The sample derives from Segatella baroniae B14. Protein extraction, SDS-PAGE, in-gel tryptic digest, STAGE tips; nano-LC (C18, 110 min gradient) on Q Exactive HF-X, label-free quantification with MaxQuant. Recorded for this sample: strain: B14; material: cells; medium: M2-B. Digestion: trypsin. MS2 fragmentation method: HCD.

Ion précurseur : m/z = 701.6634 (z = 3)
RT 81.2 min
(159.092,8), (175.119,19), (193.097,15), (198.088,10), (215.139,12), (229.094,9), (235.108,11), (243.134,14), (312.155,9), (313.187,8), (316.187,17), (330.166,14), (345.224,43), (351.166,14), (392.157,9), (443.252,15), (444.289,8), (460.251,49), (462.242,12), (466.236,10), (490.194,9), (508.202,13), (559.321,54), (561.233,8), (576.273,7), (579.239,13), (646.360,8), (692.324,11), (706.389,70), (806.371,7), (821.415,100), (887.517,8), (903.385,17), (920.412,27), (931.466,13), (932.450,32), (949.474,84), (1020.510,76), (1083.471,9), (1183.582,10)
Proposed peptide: ASGYEALNNYAQDFVDAVR (almost certain)
Chemical formula: C92H135N25O32; Intensity explained: 81%; Cleavages seen: 13 of 18; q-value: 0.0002; Source protein: B-1,4-endoglucanase (PBR_0368, D8DY19); Protein positions: 599-617; Organism: Segatella baroniae; Neutral mass: 2101.968 Da; Order not shown by the fragments: A1-E5, A17-V18
Fragment matches:
* 175.119 = y(1)
* 198.088 = b(3)-18
* 229.094 = internal NN
* 235.108 = internal YA
* 345.224 = y(3)
* 392.157 = internal NNY
* 460.251 = y(4)
* 466.236 = y(8)-18(2+)
* 490.194 = b(5)-18
* 508.202 = b(5)
* 559.321 = y(5)
* 561.233 = b(6)-18
* 579.239 = b(6)
* 692.324 = b(7)
* 706.389 = y(6)
* 806.371 = b(8)
* 821.415 = y(7)
* 903.385 = b(9)-17
* 920.412 = b(9)
* 931.466 = y(8)-18
* 932.450 = y(8)-17
* 949.474 = y(8)
* 1020.510 = y(9)
* 1083.471 = b(10)
* 1183.582 = y(10)